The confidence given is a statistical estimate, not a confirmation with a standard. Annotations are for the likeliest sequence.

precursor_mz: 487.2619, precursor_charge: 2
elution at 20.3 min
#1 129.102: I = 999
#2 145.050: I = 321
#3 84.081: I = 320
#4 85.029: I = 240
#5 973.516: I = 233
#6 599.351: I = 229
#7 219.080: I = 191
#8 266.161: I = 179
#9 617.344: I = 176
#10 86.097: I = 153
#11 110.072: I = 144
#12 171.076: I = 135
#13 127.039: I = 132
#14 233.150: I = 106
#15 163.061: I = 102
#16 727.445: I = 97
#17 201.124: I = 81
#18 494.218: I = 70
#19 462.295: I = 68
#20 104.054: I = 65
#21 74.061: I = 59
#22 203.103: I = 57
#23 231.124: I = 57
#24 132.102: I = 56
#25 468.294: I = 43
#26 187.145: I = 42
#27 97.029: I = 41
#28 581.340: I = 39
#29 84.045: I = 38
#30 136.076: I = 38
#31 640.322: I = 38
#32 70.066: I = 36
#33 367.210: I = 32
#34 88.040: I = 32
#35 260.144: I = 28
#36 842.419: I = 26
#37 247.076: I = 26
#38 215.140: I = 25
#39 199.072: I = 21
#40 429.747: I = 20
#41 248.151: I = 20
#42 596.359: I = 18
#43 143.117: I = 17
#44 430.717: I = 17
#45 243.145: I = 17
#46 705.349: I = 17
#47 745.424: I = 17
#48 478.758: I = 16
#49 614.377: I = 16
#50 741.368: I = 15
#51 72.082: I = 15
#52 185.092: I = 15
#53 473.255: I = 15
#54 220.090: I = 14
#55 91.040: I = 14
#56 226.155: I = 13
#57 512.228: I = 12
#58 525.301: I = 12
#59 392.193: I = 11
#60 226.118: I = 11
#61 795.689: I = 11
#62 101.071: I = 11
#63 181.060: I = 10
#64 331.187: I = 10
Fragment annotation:
74.06  immonium T
84.08  immonium K-NH3
86.10  immonium L/I
88.04  a1
104.05  immonium M
110.07  immonium H
132.10  y1
215.14  y2-H2O
219.08  a2
233.15  y2
247.08  b2
367.21  internal-HKT
429.75  y7++
462.30  y4
494.22  b4-H2O
512.23  b4
581.34  y5-H2O
599.35  y5
640.32  b5
727.45  y6
741.37  b6
842.42  b7
973.52  parent
Proposed sequence: DMKHKTTL
Estimated probability: 0.99
PTMs: none; Formula: C41H72N12O13S; Theoretical neutral mass: 972.5063 Da; Mass error: +3.1 ppm; Intensity explained: 40%; Bond coverage: 7 of 7; Measured neutral mass: 972.509 Da; Residues whose order the peaks leave open: none

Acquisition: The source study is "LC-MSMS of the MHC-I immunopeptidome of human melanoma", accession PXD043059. Material from Homo sapiens was analysed. The peptides went into the measurement without being digested by a protease. The mass spectrometer used for acquisition was orbitrap.